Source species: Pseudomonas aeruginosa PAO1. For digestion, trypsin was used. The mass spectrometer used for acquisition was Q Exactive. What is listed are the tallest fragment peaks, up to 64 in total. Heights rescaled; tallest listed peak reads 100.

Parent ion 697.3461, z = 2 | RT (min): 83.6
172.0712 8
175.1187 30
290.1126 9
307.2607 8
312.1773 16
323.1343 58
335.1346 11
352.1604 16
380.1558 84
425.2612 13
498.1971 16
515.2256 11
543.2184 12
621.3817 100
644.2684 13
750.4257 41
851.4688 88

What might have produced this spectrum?
[Gln->pyro-Glu]-QPNGYTEPVLHR (prob. 99%)

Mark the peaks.
y1 = 175.1187, y2 = 312.1773, y3 = 425.2612, y5 = 621.3817, y6 = 750.4257, y7 = 851.4688, b3 = 323.1343, b4 = 380.1558, b5 = 543.2184, b6 = 644.2684, a4 = 352.1604, a5 = 515.2256, internal NG = 172.0712, internal NGY = 335.1346

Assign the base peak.
It is y5 at m/z 621.3817: the last 5 residues (PVLHR), charge 1+.